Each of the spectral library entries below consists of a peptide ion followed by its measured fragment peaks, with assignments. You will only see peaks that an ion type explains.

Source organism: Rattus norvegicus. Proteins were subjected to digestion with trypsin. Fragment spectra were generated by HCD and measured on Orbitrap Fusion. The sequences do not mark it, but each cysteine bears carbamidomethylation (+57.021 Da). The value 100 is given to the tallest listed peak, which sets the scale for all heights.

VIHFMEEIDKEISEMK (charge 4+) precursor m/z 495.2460
110.071 58 immonium H
120.081 100 immonium F
129.102 47 y1-H2O+
130.086 16 y1-NH3+
147.113 34 y1+
185.164 11 a2+
278.154 26 y2+
350.220 25 b3+
490.245 10 y8++
490.744 12 parent-H2O++++
497.289 11 b4+
546.784 15 y9++
589.275 22 y14+++
607.311 14 y5+
611.296 12 y10++
628.320 11 b5+
666.820 16 y11-H2O++
686.323 27 b11++
736.348 16 y6+
757.374 12 b6+
886.420 11 b7+
979.484 12 y8+
P(correct): 99%